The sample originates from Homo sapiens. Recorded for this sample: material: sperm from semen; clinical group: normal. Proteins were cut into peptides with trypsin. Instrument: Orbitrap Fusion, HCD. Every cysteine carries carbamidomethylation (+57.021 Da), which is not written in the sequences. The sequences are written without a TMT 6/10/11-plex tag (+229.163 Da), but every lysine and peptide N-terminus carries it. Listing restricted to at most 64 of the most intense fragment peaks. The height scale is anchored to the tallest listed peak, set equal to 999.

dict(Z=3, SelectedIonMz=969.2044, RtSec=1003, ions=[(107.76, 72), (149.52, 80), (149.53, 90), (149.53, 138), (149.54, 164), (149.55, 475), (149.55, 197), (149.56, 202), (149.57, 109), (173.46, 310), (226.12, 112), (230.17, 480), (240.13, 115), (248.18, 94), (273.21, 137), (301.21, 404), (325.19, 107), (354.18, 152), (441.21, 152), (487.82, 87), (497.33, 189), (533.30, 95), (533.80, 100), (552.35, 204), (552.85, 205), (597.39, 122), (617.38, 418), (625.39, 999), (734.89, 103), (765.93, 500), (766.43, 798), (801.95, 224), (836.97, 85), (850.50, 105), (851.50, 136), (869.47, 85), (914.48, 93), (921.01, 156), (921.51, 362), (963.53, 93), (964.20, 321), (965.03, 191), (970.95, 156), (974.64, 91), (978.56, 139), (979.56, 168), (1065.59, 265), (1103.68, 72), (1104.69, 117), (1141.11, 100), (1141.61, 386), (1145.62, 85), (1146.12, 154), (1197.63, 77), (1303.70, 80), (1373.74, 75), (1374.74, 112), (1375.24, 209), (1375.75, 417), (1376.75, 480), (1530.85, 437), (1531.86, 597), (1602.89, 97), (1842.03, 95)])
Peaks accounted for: 617.38 = y4; 974.64 = y5; 487.82 = y5^2; 1103.68 = y6; 552.35 = y6^2; 1530.85 = y11; 765.93 = y11^2; 836.97 = y13^2; 921.01 = y15^2; 1141.11 = y19^2; 301.21 = b1; 497.33 = b3; 625.39 = b4; 850.50 = b6; 978.56 = b7; 1065.59 = b8; 1375.75 = b12; 1145.62 = b9-17; 273.21 = a1; 597.39 = a4; 963.53 = parent-17^3; 226.12 = internal APG; 240.13 = internal PAA; 325.19 = internal PVQ; 354.18 = internal QPQ; 441.21 = internal PQQS; 230.17 = cleaved tag; 552.85 = y6^2 isotope; 766.43 = y11^2 isotope; 979.56 = b7 isotope; 1376.75 = b12 isotope; 1531.86 = y11 isotope
Assignment: APVQPQQSPAAAPGGTDEKPSGK [high]
Modifications: only the fixed ones
Theoretical neutral mass: 2904.5914 Da
Intensity explained: 62%
Cleavages seen: 11 of 22
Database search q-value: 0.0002
Source protein: 26S proteasome non-ATPase regulatory subunit 2 (PSMD2, Q13200)
Location: 9-31
Organism: Homo sapiens
Order not fixed by the main ion series: P2-V3, P5-Q6, P9-A10, P13-D17, P20-K23